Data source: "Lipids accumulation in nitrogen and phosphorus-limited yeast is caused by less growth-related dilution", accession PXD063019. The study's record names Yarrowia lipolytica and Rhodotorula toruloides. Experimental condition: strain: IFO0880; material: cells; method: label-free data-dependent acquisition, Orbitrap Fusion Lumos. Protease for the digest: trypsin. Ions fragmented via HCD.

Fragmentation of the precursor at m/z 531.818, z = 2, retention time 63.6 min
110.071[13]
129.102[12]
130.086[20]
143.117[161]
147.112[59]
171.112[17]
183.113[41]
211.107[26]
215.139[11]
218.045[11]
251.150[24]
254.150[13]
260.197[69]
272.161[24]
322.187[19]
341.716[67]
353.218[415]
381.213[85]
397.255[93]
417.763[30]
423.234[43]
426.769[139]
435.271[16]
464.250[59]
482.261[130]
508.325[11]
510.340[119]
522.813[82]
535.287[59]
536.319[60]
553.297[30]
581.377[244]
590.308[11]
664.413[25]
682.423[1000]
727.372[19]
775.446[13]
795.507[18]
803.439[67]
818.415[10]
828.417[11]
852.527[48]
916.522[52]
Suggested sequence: [Glu->pyro-Glu]-EVGITALHIK
Estimated probability: 75%
Lower-ranked matches: none in contention
Ions assigned: 147.112 y(1); 260.197 y(2); 397.255 y(3); 510.340 y(4); 581.377 y(5); 682.423 y(6); 341.716 y(6)++; 795.507 y(7); 852.527 y(8); 426.769 y(8)++; 211.107 b(2); 381.213 b(4); 482.261 b(5); 553.297 b(6); 803.439 b(8); 916.522 b(9); 129.102 y(1)-H2O; 130.086 y(1)-NH3; 664.413 y(6)-H2O; 417.763 y(8)-H2O++; 464.250 b(5)-H2O; 535.287 b(6)-H2O; 183.113 a(2); 353.218 a(4); 775.446 a(8); 522.813 precursor-H2O++; 143.117 internal GI-CO; 171.112 internal GI; 215.139 internal IT; 251.150 internal LH; 254.150 internal GIT-H2O; 272.161 internal GIT; 322.187 internal ALH; 423.234 internal TALH; 435.271 internal ALHI; 110.071 H immonium